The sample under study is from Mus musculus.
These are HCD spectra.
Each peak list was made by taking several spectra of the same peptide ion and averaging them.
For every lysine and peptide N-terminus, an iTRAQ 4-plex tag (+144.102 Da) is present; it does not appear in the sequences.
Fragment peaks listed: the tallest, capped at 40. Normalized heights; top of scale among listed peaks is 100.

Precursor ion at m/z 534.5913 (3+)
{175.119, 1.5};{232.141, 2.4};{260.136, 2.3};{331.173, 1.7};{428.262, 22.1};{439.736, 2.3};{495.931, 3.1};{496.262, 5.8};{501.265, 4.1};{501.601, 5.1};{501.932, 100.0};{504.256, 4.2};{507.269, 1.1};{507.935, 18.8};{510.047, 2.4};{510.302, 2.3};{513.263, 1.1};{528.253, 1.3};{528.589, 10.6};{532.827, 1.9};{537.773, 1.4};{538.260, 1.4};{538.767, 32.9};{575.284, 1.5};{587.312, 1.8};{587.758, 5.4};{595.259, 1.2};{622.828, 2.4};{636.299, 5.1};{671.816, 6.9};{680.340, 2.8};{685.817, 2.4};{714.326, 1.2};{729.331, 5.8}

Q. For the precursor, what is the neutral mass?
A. Take the m/z, subtract 1.00728, multiply what remains by 3, and you get 1600.752 Da.

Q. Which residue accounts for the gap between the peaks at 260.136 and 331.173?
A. Subtraction gives 71.037, which matches the residue mass of alanine (A) (71.037).

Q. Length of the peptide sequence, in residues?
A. 12 amino acid residues.

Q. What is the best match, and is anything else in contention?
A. DAPFFRES[+79.9663]PVGR, 99%

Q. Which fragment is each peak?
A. 501.93 is precursor-H3PO4³⁺ | 538.77 is b8-H3PO4²⁺ | 428.26 is y4 | 528.59 is precursor-H2O³⁺ | 671.82 is y11²⁺ | 587.76 is b8²⁺ | 504.26 is b7²⁺ | 622.83 is y11-H3PO4²⁺ | 685.82 is b10²⁺ | 232.14 is y2 | 260.14 is b1 | 439.74 is b6²⁺ | 331.17 is b2 | 175.12 is y1 | 714.33 is b11²⁺ | 595.26 is y5